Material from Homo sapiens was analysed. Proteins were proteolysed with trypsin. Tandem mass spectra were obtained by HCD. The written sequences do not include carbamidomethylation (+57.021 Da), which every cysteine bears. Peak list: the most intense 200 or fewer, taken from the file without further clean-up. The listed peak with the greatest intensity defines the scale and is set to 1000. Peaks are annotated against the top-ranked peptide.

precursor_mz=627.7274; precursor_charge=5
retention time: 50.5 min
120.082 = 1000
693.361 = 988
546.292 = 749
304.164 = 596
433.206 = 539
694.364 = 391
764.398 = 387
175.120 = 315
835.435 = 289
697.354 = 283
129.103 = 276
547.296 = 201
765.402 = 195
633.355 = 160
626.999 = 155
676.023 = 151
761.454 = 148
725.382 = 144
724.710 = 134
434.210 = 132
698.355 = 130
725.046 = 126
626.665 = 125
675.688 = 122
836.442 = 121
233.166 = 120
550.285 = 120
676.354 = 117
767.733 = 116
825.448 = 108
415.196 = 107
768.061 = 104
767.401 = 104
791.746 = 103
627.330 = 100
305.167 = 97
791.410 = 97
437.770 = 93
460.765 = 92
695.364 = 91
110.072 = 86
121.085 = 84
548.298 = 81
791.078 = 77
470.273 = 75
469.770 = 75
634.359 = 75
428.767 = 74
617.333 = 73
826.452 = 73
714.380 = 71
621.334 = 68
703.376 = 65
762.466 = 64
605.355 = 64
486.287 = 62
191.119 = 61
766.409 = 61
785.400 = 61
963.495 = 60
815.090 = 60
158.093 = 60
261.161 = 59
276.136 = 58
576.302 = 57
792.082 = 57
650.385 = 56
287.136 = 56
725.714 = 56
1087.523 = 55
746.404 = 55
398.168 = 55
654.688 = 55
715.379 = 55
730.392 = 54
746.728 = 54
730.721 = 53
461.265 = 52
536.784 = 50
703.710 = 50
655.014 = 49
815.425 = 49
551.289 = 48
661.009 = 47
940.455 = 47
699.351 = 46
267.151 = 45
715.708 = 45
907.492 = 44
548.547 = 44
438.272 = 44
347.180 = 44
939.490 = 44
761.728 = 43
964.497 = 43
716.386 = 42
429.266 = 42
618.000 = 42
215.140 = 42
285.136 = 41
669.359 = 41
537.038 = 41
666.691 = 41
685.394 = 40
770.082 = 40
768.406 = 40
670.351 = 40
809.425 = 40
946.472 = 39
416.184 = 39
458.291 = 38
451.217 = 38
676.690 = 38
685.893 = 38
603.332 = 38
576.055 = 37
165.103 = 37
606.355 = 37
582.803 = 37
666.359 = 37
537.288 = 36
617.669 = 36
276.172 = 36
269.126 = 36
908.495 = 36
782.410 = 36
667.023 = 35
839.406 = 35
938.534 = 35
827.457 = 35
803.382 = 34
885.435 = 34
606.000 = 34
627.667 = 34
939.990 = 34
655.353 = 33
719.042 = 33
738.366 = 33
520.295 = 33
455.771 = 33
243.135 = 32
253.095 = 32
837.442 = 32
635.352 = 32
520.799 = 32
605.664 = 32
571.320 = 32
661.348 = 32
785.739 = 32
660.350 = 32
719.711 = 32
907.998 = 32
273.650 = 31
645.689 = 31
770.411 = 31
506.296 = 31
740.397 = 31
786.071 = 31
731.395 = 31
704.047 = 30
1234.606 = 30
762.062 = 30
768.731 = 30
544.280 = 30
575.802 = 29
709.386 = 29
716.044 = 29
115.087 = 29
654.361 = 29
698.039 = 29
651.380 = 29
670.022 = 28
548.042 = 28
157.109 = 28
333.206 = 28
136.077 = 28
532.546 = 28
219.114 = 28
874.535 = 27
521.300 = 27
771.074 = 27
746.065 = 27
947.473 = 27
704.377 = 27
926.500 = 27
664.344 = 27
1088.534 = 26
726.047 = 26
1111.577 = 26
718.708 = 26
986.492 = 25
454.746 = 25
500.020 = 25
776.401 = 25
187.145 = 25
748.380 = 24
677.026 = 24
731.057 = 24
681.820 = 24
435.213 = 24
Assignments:
y1+ +R 175.120
y2+ +E 304.164
y3+ +E 433.206
y4+ +L 546.292
y4++ 273.650
y5+ +F 693.361
y5++ 347.180
y6+ +A 764.398
y7+ +A 835.435
y8+ +Q 963.495
b3+ +RM[+15.9949]F 451.217
b4+ +V 550.285
b5+ +F 697.354
b6+ +K 825.448
b7+ +I 938.534
b7++ 469.770
b8++ +T 520.295
b11++ +TTK 685.394
b15++ 939.490
b16+++ +F 675.688
b17+++ +F 724.710
b18+++ +Q 767.401
b19+++ +A 791.078
y1-H2O+ 157.109
y1-NH3+ 158.093
y2-NH3+ 287.136
y3-H2O+ 415.196
y3-NH3+ 416.184
y8-NH3+ 946.472
b4-CH4SO+ 486.287
b5-CH4SO+ 633.355
b6-CH4SO+ 761.454
b7-CH4SO+ 874.535
b7-H2O++ 460.765
a5+ 669.359
IT-CO internal 187.145
AF-CO internal 191.119
IT internal 215.140
AF internal 219.114
FL-CO internal 233.166
LE internal 243.135
DH internal 253.095
FL internal 261.161
FQ internal 276.136
FK internal 276.172
HF internal 285.136
imm(H) 110.072
imm(F) 120.082
imm(F) isotope 121.085
y2+ isotope 305.167
y3+ isotope 434.210
y3+ 2nd isotope 435.213
b7-H2O++ isotope 461.265
b7++ isotope 470.273
b8++ isotope 520.799
b8++ 2nd isotope 521.300
y4+ isotope 547.296
y4+ 2nd isotope 548.298
b4+ isotope 551.289
b5-CH4SO+ isotope 634.359
b16+++ isotope 676.023
b16+++ 2nd isotope 676.354
b16+++ 3rd isotope 676.690
b11++ isotope 685.893
y5+ isotope 694.364
y5+ 2nd isotope 695.364
b5+ isotope 698.355
b17+++ isotope 725.046
b17+++ 2nd isotope 725.382
b17+++ 3rd isotope 725.714
y6+ isotope 765.402
y6+ 2nd isotope 766.409
b18+++ isotope 767.733
b18+++ 2nd isotope 768.061
b19+++ isotope 791.410
b19+++ 2nd isotope 791.746
b19+++ 3rd isotope 792.082
b6+ isotope 826.452
b6+ 2nd isotope 827.457
y7+ isotope 836.442
y7+ 2nd isotope 837.442
b15++ isotope 939.990
y8-NH3+ isotope 947.473
y8+ isotope 964.497
Matches:
  RM[+15.9949]FVFKITTTKQQDHFFQAAFLEER - 0.99
Theoretical neutral mass: 3133.5808 Da; Error: +6.3 ppm; Explained intensity: 69%; Protein match: Pleckstrin (PLEK, P08567); Location: 65-89; Organism: Homo sapiens; Observed mass: 3133.601 Da; Order taken from the database: R1-F3, T9-K11, Q12-H15